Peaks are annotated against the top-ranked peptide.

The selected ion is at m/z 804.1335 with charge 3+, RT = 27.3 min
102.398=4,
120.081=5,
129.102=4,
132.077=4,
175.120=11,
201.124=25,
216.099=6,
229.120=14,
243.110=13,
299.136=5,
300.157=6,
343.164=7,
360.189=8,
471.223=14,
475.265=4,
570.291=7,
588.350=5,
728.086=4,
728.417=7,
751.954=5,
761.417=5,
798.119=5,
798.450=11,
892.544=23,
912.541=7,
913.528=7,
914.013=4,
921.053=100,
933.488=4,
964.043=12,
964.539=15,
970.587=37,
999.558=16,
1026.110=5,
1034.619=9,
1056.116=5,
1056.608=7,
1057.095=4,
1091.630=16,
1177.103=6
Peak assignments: 175.120 -> y1 +R | 751.954 -> y12++ | 892.544 -> y15++ +PAI | 921.053 -> y16++ +G | 970.587 -> y17++ +V | 1034.619 -> y18++ +Q | 1091.630 -> y19++ +N | 229.120 -> b2 +DL | 343.164 -> b3 +N | 471.223 -> b4 +Q | 570.291 -> b5 +V | 912.541 -> y16-NH3++ | 1026.110 -> y18-NH3++ | 201.124 -> a2 | 798.450 -> precursor-NH3+++ | 243.110 -> int. NQ
Likeliest peptide: DLNQVGPAILEINRNHPLIKR (confidence 0.90)
Error: +7.5 ppm
Backbone bonds with an ion: 7 of 20
Species: Acididesulfobacillus acetoxydans
Measured neutral mass: 2409.379 Da

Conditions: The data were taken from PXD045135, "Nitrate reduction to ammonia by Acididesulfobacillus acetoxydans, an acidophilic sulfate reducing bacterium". Species of origin: Acididesulfobacillus acetoxydans. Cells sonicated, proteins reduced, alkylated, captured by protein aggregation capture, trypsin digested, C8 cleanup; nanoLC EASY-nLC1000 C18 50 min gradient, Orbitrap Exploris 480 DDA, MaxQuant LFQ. Recorded for this sample: strain: DSM 29876; material: cells; medium: anoxic basal medium with glycerol and yeast extract; time: mid-exponential phase; treatment: sulfate as electron acceptor (20 mM sulfate). Proteins were cut into peptides with trypsin. Recorded with HCD fragmentation (instrument: Orbitrap Exploris 480).